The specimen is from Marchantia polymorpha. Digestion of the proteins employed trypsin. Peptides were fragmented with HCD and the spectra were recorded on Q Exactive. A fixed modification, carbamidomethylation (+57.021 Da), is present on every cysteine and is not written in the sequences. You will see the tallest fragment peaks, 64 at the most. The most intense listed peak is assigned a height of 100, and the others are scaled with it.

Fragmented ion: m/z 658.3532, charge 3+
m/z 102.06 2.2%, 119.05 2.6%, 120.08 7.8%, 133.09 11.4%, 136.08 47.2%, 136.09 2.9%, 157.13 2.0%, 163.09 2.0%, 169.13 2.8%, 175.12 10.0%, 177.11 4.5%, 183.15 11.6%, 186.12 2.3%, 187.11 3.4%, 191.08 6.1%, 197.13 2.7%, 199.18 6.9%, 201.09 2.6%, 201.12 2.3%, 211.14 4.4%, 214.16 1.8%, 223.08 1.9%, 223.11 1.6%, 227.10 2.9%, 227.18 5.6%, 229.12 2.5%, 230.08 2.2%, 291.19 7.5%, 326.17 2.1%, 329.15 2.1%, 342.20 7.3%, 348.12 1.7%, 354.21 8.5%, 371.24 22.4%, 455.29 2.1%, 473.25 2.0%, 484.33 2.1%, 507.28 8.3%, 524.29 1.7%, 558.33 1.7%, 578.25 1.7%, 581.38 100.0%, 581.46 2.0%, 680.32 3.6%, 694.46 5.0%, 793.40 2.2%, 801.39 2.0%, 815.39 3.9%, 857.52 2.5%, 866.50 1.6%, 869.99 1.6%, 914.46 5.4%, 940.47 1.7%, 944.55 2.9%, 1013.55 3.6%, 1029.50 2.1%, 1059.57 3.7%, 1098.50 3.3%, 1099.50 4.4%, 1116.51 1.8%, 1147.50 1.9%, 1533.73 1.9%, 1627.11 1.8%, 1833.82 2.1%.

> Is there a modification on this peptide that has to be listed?
No.

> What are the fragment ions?
581.38 y5, 136.08 imm Y, 371.24 y3, 183.15 int IP-CO, 175.12 y1, 354.21 y3-NH3, 291.19 y5(2+), 342.20 b3, 199.18 a2, 227.18 b2, 914.46 b8, 694.46 y6, 1099.50 b10-NH3, 211.14 int IP, 815.39 b7, 1098.50 b10-H2O, 944.55 y8, 169.13 int PV-CO, 197.13 int PV, 857.52 y7, 229.12 int LD, 186.12 y3(2+), 201.12 int LD-CO, 230.08 int DN, 329.15 int DNV, 455.29 b4, 484.33 y4, 1029.50 b9, 473.25 int LDLM

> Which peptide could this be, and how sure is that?
ILDLMDNVDSYIPIPVR, 0.99